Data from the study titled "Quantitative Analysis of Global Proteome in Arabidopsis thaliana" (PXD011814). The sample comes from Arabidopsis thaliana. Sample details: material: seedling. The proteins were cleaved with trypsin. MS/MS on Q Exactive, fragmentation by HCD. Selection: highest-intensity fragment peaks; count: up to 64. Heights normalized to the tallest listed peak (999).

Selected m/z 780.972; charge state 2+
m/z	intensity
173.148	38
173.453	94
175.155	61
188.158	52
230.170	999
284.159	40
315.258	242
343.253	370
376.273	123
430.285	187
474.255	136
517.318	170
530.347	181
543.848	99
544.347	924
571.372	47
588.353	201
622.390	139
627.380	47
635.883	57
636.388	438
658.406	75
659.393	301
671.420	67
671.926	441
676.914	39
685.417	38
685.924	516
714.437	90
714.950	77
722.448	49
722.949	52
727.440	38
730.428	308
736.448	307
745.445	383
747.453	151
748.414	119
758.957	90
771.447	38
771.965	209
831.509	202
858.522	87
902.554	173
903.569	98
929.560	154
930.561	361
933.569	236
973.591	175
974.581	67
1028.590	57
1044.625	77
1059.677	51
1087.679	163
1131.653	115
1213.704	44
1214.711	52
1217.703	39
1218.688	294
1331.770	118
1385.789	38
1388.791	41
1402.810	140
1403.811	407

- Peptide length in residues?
  Length: 12 residues.

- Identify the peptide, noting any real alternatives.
  [TMT6plex]-LSSAAAK[TMT6plex]PSVTA
Estimated probability: 99%

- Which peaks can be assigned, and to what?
  474.255 y5+
831.509 y6+ +K[TMT6plex]
902.554 y7+ +A
973.591 y8+ +A
1044.625 y9+ +A
1131.653 y10+ +S
1218.688 y11+ +S
343.253 b1+ +[TMT6plex]-L
430.285 b2+ +S
517.318 b3+ +S
588.353 b4+ +A
659.393 b5+ +A
730.428 b6+ +A
1087.679 b7+ +K[TMT6plex]
544.347 b7++
636.388 b9++ +PS
685.924 b10++ +V
736.448 b11++ +T
627.380 b9-H2O++
676.914 b10-H2O++
727.440 b11-H2O++
315.258 a1+
771.965 p-H2O++
284.159 int PSV
571.372 int AAAK[TMT6plex]
230.170 whole tag

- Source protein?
  Small ribosomal subunit protein eS6z (RPS6A, O48549), residues 239 to 250 (not unique: other genes encoding it, 1).

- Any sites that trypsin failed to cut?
  There are none.

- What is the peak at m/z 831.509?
  Identity of m/z 831.509: y6+ - the last 6 residues (KPSVTA), charge 1+.